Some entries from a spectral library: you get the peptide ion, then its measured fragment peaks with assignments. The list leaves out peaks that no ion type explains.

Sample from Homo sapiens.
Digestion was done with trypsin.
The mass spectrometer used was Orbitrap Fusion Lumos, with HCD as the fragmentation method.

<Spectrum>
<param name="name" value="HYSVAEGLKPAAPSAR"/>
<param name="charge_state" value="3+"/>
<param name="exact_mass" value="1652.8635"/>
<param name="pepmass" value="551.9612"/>
<mass_to_charge>110.072 112.087 136.075 158.092 175.120 240.133 273.133 301.131 335.185 430.240 487.238 501.276 558.278 572.310 669.372 687.308 744.330 797.455 839.404 857.415</mass_to_charge>
<abundance>25 10 14 15 35 8 16 21 19 13 5 10 6 12 100 7 16 19 9 12</abundance>
<ion>"imm H" "imm R-NH3" "imm Y" "y1-NH3+" "y1+" "internal PAA" "a2+" "b2+" "y7++" "y4+" "b4+" "y5+" "b5+" "y6+" "y7+" "b6+" "b7+" "y8+" "b8-H2O+" "b8+"</ion>
</Spectrum>
Certainty: secure, 99%

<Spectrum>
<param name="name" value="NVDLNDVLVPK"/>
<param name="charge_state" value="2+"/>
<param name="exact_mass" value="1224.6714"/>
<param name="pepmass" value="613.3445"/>
<mass_to_charge>129.103 130.087 147.113 186.125 197.093 214.121 226.155 244.167 328.189 329.146 343.234 442.232 458.188 897.544 1012.573</mass_to_charge>
<abundance>36 9 15 100 7 32 13 65 7 26 10 11 10 10 27</abundance>
<ion>"y1-H2O+" "y1-NH3+" "y1+" "a2+" "b2-NH3+" "b2+" "y2-H2O+" "y2+" "internal VDL" "b3+" "y3+" "b4+" "internal DLND" "y8+" "y9+"</ion>
</Spectrum>
Certainty: secure, 99%

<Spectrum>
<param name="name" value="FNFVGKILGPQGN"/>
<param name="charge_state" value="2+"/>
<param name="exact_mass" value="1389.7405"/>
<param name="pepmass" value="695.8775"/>
<mass_to_charge>120.082 155.082 226.119 234.125 245.093 262.120 392.166 409.189 415.194 472.217 508.255 585.299 788.447 883.509</mass_to_charge>
<abundance>84 10 30 16 25 100 16 44 23 42 19 15 13 34</abundance>
<ion>"imm F" "internal GP" "internal PQ" "a2+" "b2-NH3+" "b2+" "b3-NH3+" "b3+" "y4+" "y5+" "b4+" "y6+" "b7-H2O+" "y9+"</ion>
</Spectrum>
Certainty: secure, 99%